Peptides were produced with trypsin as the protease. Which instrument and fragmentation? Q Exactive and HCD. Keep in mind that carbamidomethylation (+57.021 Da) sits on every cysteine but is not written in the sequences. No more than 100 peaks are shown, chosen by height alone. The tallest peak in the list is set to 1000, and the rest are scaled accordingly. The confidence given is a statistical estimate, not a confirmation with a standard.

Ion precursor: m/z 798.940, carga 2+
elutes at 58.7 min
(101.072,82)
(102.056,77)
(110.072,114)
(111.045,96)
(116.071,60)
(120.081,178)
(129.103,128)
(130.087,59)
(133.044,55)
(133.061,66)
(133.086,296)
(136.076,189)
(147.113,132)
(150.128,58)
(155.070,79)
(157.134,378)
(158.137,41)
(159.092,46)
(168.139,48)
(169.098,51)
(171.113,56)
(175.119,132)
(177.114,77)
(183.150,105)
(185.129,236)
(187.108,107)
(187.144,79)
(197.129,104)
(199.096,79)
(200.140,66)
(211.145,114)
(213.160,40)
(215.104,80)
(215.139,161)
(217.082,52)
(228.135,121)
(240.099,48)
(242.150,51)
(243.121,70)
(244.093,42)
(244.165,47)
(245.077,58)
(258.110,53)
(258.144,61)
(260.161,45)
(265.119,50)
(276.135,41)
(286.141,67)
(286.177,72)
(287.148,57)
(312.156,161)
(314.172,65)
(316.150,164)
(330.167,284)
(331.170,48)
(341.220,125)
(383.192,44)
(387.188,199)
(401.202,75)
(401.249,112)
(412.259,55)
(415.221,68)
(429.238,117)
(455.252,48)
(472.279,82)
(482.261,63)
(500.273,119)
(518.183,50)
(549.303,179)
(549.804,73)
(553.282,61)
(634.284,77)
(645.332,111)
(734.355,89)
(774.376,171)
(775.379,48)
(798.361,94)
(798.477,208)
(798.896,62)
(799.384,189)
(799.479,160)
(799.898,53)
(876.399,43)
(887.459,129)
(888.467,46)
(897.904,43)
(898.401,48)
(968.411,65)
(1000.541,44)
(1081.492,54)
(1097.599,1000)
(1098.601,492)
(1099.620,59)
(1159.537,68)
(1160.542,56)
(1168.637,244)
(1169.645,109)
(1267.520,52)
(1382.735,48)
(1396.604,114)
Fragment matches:
| m/z | ion |
|---|---|
| 175.119 | y1 +R |
| 645.332 | y6 |
| 774.376 | y7 +E |
| 887.459 | y8 +I |
| 1000.541 | y9 +L |
| 1097.599 | y10 +P |
| 549.303 | y10 2+ |
| 1168.637 | y11 +A |
| 1382.735 | y13 +DV |
| 215.139 | b2 +LT |
| 330.167 | b3 +D |
| 429.238 | b4 +V |
| 500.273 | b5 +A |
| 197.129 | b2-H2O |
| 312.156 | b3-H2O |
| 482.261 | b5-H2O |
| 187.144 | a2 |
| 472.279 | a5 |
| 286.141 | DVA internal |
| 314.172 | IEA internal |
| 316.150 | TDV internal |
| 383.192 | DVAP internal |
| 387.188 | TDVA internal |
| 101.072 | Imm-Q |
| 102.056 | Imm-E |
| 331.170 | b3 isotope |
| 549.804 | y10 2+ isotope |
| 775.379 | y7 isotope |
| 888.467 | y8 isotope |
| 1098.601 | y10 isotope |
| 1169.645 | y11 isotope |
Best match: LTDVAPLIEAQEAAR (confidence 0.99)
Elemental formula: C69H117N19O24; Monoisotopic mass: 1595.8519 Da; Matched intensity: 44%; Bond coverage: 9 of 14; Measured neutral mass: 1595.865 Da; Residues whose order the peaks leave open: L1-T2, A10-A14